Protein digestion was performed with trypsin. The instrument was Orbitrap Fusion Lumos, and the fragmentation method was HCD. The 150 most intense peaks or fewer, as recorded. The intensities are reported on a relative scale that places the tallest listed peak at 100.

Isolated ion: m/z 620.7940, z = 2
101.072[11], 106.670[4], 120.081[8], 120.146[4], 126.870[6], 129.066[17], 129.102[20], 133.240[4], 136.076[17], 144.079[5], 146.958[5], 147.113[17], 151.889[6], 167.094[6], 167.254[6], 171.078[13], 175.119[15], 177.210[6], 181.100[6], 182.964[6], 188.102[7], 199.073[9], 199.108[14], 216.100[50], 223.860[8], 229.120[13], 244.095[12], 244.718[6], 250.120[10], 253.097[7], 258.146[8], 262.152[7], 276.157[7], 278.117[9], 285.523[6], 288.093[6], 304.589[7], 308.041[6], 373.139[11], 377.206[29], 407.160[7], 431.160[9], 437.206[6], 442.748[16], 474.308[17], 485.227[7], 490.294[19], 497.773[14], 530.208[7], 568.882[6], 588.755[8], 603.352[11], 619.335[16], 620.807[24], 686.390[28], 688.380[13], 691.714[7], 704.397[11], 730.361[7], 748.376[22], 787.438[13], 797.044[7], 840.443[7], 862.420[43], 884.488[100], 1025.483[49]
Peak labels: y1-H2O = 129.102; immonium Y = 136.076; y1 = 147.113; a2 = 188.102; b2-NH3 = 199.073; b2 = 216.100; y2-H2O = 258.146; y2 = 276.157; internal-NEE = 373.139; y3 = 377.206; internal-YNE = 407.160; y4 = 490.294; y6-H2O = 730.361; y6 = 748.376; y7 = 862.420; y8 = 1025.483
Best hit: TNYNEELTEK
Reliability: 0.99
Modified residues: none
Formula: C52H81N13O22
Explained intensity: 36%
Cleavages seen: 7 of 9
Cleavage: one end was not made by the enzyme
Residues the ladder does not order: T1-N2